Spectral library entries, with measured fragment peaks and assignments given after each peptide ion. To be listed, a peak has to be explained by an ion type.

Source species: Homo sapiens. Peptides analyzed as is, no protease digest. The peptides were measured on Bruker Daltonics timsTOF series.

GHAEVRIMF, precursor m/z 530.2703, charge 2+
```
1) [395.165:40] = b4
2) [566.309:58] = y4
3) [650.345:99] = b6
4) [665.374:244] = y5
5) [763.410:48] = b7
6) [776.408:21] = y6-H2O
7) [794.420:278] = y6
8) [865.455:1000] = y7
9) [894.463:29] = b8
10) [1002.508:123] = y8
```
Certainty: confident

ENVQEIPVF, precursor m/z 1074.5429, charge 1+
```
1) [244.094:48] = b2
2) [342.171:65] = internal NVQ
3) [343.164:36] = b3
4) [357.169:98] = internal VQE
5) [362.201:79] = y3
6) [371.194:114] = internal QEI
7) [453.205:151] = b4-H2O
8) [454.189:44] = b4-NH3
9) [470.253:40] = internal VQEI
10) [471.214:221] = b4
11) [475.282:95] = y4
12) [572.264:151] = a5
13) [582.250:336] = b5-H2O
14) [583.238:179] = b5-NH3
15) [600.257:1000] = b5
16) [604.313:26] = y5
17) [685.349:284] = a6
18) [695.324:80] = b6-H2O
19) [696.316:479] = b6-NH3
20) [713.343:575] = b6
21) [909.467:34] = b8
```
Certainty: confident